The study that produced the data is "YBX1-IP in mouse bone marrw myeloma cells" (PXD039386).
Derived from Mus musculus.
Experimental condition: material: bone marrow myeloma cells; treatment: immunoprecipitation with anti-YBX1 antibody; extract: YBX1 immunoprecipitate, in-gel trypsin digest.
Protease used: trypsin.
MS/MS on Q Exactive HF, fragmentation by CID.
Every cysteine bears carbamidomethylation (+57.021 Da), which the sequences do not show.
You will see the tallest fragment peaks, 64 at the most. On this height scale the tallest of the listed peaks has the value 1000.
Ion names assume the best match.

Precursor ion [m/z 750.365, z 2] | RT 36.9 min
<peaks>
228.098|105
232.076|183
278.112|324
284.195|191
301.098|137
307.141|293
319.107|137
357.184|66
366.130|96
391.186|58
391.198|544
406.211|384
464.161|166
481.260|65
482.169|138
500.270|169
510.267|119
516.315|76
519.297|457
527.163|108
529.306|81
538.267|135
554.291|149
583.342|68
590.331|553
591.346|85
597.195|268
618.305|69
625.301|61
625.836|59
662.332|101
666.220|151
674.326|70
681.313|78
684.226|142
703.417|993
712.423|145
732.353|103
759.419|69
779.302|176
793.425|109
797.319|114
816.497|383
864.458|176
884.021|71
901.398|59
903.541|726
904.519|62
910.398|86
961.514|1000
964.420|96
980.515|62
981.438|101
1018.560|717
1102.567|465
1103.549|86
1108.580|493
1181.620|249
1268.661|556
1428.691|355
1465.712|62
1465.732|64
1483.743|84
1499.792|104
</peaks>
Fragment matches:
703.417 y6
903.541 y8
1018.560 y9
1268.661 y11
590.331 y5
519.297 y4
406.211 y3
816.497 y7
1428.691 y12
307.141 y2
597.195 b5
1181.620 y10
284.195 internal ALV
232.076 b2
779.302 b7-H2O
464.161 b4-H2O
666.220 b6-H2O
684.226 b6
482.169 b4
319.107 b3
301.098 b3-H2O
797.319 b7
981.438 b9
366.130 internal SYD
910.398 b8
625.836 y11-H2O++
Candidate: ACSYDSILALVCK (0.99)
PTMs: only the fixed ones; Formula: C64H106N16O21S2; Share of listed intensity explained: 57%; Cleavages seen: 11 of 12; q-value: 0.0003; Protein: Epidermal growth factor receptor kinase substrate 8 (Eps8, Q08509); Neutral mass: 1498.715 Da